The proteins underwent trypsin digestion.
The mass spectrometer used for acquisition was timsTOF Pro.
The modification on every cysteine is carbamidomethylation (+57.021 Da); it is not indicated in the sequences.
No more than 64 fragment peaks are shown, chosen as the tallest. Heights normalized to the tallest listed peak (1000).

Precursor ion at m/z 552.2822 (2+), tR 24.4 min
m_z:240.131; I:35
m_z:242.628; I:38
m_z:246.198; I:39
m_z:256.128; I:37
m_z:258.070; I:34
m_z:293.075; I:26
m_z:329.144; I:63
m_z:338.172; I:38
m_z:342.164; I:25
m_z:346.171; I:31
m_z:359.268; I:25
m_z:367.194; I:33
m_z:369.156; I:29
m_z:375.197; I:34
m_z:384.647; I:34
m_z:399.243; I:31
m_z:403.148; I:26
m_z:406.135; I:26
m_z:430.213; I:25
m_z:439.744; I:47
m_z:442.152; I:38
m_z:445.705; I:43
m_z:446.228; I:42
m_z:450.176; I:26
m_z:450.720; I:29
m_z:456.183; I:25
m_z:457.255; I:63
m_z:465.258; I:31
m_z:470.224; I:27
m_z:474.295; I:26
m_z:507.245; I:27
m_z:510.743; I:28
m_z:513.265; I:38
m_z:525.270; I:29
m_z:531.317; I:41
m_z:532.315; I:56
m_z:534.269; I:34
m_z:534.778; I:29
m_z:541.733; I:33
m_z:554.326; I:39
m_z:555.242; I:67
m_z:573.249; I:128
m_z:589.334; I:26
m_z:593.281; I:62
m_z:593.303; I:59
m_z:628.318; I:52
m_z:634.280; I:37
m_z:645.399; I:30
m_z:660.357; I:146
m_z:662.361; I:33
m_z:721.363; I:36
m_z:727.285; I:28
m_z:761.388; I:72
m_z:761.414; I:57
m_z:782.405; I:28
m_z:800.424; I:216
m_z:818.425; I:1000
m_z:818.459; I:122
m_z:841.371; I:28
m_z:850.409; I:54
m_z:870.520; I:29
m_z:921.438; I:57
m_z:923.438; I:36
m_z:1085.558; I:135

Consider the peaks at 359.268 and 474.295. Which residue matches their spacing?
Gap of 115.027 observed, consistent with residue mass 115.027 for aspartate (D).

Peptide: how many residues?
Residues: 11.

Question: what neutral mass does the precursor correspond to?
The calculation (m/z − 1.00728) × 2 returns 1102.550 Da.

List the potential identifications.
#1 DGIGTEGDLVK - very strong

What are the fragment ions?
359.268 [y3] | 403.148 [int. TEGD] | 457.255 [y9-H2O(2+)] | 474.295 [y4] | 531.317 [y5] | 555.242 [b6-H2O] | 573.249 [b6] | 660.357 [y6] | 727.285 [b8-H2O] | 761.414 [y7] | 800.424 [y8-H2O] | 818.425 [y8]

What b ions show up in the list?
b6.

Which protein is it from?
Sel1 repeat family protein (BruAb1_1693, Q57BH2), residues 309 to 319.

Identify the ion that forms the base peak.
The identity of the m/z 818.425 peak is y8: the last 8 residues (GTEGDLVK), charge 1+.